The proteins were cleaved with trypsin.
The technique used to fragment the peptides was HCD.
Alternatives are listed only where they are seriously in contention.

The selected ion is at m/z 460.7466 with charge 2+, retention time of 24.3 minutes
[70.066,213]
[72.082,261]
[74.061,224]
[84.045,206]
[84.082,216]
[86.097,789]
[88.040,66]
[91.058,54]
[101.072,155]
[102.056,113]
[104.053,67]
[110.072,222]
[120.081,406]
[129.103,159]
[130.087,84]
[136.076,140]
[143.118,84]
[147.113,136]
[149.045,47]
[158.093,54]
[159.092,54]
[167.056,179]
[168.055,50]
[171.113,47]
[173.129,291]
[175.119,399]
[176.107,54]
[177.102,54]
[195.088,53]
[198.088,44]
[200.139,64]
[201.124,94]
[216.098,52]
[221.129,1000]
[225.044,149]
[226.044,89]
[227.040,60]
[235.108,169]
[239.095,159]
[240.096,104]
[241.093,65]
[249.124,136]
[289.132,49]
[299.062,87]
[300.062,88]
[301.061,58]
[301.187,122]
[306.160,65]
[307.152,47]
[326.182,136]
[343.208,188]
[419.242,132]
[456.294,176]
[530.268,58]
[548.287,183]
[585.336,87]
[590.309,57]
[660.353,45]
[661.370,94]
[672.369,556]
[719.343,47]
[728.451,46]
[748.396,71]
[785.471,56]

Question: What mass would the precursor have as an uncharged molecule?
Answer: 919.479 Da, calculated as (m/z − 1.00728) × 2.

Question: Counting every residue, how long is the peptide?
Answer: The peptide has 8 residues.

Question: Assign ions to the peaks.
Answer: 175.119 = y1 +R, 343.208 = y3 +PA, 456.294 = y4 +I, 585.336 = y5 +E, 672.369 = y6 +S, 249.124 = b2 +TF, 158.093 = y1-NH3, 326.182 = y3-NH3, 74.061 = a1, 221.129 = a2, 235.108 = int(FS), 70.066 = immonium P, 84.045 = immonium E-H2O, 86.097 = immonium L/I, 102.056 = immonium E, 120.081 = immonium F

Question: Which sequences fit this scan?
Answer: TFSEIPAR
Confidence: 99%

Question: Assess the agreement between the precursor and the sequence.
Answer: From the calculated m/z, 460.7454, an error of +2.5 ppm follows.

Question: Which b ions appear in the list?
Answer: b2.

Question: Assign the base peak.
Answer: The m/z 221.129 peak is a2, meaning the first 2 residues (TF), charge 1+, minus CO.

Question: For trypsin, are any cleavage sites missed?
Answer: None present.